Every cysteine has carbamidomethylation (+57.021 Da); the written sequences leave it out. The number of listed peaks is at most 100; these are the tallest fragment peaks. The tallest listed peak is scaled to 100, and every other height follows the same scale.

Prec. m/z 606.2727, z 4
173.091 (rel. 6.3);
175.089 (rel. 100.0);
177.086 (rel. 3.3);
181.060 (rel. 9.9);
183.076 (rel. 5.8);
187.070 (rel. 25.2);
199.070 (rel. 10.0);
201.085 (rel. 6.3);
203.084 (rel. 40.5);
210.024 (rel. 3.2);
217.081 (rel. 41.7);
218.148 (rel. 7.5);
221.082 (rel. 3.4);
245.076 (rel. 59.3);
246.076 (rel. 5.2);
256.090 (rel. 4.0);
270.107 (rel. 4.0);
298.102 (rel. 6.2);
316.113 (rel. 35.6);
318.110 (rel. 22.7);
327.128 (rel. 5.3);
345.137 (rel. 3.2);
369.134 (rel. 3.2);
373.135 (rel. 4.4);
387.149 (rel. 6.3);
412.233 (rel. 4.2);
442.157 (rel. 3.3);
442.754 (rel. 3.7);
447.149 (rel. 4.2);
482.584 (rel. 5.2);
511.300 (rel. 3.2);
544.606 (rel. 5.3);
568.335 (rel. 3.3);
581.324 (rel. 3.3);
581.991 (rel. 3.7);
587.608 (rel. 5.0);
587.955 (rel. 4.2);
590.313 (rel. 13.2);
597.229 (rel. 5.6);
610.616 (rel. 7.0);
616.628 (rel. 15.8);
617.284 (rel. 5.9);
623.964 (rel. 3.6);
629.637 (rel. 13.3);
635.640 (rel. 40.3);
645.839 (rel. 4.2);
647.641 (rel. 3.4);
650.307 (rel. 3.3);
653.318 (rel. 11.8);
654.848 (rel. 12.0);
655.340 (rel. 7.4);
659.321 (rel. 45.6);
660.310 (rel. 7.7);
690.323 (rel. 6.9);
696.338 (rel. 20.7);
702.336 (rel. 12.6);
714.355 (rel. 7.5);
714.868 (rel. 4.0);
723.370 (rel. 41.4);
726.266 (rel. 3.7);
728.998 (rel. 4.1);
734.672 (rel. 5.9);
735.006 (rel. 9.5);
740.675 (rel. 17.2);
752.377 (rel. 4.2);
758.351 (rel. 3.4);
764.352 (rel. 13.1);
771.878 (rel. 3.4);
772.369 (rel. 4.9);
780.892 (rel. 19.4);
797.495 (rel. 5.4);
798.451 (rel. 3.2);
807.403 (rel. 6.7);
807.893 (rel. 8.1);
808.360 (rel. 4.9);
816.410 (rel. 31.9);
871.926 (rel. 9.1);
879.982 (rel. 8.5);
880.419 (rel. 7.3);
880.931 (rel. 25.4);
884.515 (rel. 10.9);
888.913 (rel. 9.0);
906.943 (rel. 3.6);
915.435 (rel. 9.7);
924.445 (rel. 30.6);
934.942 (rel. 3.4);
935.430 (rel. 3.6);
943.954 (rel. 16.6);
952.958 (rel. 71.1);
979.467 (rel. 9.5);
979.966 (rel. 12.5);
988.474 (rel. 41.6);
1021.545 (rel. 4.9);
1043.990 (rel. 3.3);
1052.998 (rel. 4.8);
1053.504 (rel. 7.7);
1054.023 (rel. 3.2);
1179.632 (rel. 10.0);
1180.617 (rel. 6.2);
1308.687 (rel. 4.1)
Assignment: MADEAGSEADHEGTHSTKRGHAK (very high)
Modified residues: none
Elemental formula: C96H152N34O38S
Monoisotopic mass: 2421.0727 Da
Error: -4.6 ppm
Share of listed intensity explained: 77%
Species: Homo sapiens
Observed mass: 2421.062 Da
Residues the ladder does not order: G13-T14, S16-K18, G20-H21, A22-K23
Peak identities: a2 = 175.089, AD internal = 187.070, b2 = 203.084, SE internal = 217.081, y2 = 218.148, DE internal = 245.076, ADE-H2O internal = 298.102, ADE internal = 316.113, b3 = 318.110, DEAG internal = 373.135, y4 = 412.233, y8++ = 442.754, b4 = 447.149, y13+++ = 482.584, y15+++ = 544.606, y5 = 568.335, y11-H2O++ = 581.324, y16+++ = 587.608, y11++ = 590.313, y17+++ = 616.628, y18+++ = 635.640, y12-H2O++ = 645.839, y12++ = 654.848, y19+++ = 659.321, y20+++ = 702.336, y13-H2O++ = 714.355, y13-NH3++ = 714.868, y13++ = 723.370, y21+++ = 740.675, y22+++ = 764.352, y14-H2O++ = 771.878, y14-NH3++ = 772.369, y14++ = 780.892, y15-H2O++ = 807.403, y15-NH3++ = 807.893, y15++ = 816.410, y16-H2O++ = 871.926, y16++ = 880.931, y8 = 884.515, y17-H2O++ = 915.435, y17++ = 924.445, y18-H2O++ = 943.954, y18++ = 952.958, y19-H2O++ = 979.467, y19-NH3++ = 979.966, y19++ = 988.474, y9 = 1021.545, y20-H2O++ = 1043.990, y20++ = 1052.998, y20++ isotope = 1053.504, y11 = 1179.632, y12 = 1308.687

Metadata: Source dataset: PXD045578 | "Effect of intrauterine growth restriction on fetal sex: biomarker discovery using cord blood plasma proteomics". Taxon: Homo sapiens. Proteins were cut into peptides with trypsin. Instrument: Orbitrap Fusion Lumos (fragmentation by HCD).